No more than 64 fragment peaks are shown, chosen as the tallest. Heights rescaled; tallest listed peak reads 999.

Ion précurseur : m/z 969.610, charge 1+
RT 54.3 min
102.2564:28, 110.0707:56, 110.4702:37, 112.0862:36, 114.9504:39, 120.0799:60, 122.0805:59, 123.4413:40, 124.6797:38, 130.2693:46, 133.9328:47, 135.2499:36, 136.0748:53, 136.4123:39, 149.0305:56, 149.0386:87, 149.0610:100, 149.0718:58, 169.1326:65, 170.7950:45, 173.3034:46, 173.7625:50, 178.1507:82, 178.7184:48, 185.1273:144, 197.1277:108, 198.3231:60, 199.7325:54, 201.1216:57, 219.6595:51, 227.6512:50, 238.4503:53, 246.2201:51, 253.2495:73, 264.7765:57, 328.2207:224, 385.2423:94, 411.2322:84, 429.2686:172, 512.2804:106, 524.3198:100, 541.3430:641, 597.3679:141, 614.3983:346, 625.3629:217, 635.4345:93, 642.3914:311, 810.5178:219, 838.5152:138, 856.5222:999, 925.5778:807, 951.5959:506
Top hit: IAISRTPVL (98%)
Chemical formula: C44H80N12O12; Calculated monoisotopic mass: 968.6019 Da; Matched intensity: 61%; Backbone bonds with an ion: 6 of 8; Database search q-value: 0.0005; Source protein: Growth hormone-inducible transmembrane protein (GHITM, Q9H3K2); Location: 143-151; Measured neutral mass: 968.603 Da
Ions assigned: 112.0862 Imm-R-NH3 | 169.1326 internal PV-CO | 185.1273 b(2) | 197.1277 internal PV | 201.1216 internal IS | 328.2207 y(3) | 385.2423 b(4) | 429.2686 y(4) | 524.3198 b(5)-NH3 | 541.3430 b(5) | 614.3983 a(6) | 625.3629 b(6)-NH3 | 642.3914 b(6) | 810.5178 a(8) | 838.5152 b(8) | 856.5222 y(8) | 951.5959 p-H2O

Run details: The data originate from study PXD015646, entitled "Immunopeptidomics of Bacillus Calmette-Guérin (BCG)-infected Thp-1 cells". Sample conditions: organism: Homo sapiens infected with Mycobacterium bovis BCG; strain: THP-1; material: macrophage-like cells (PMA-differentiated); treatment: infection with BCG-GFP; extract: HLA class I-bound peptides (W6/32 immunoprecipitation); fraction: pooled odd HPLC fractions. No digest: the peptides were measured without adding a protease. Mass spectrometer used: Orbitrap Fusion Lumos.